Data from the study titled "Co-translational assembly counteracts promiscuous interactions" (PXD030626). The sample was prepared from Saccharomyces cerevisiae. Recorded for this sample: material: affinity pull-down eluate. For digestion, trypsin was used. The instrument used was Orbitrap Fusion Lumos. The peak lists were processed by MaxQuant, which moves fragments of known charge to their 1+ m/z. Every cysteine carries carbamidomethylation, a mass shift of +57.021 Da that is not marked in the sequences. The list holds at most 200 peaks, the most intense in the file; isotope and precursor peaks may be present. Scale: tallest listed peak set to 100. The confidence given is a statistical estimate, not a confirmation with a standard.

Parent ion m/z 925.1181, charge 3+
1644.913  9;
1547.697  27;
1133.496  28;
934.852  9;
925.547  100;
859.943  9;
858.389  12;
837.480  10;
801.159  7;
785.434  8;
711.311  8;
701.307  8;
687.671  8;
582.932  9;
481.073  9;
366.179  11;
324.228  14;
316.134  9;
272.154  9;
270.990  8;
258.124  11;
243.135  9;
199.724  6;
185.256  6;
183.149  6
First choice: AWNPSYPILLAPSMVSSTFNSMMTK
ID confidence: tentative
Neutral mass: 2772.332 Da
Peaks accounted for: 1133.496: y10; 1547.697: y14; 324.228: internal PIL; 858.389: y7; 258.124: b2; 316.134: internal PSM; 711.311: y6; 701.307: b6-H2O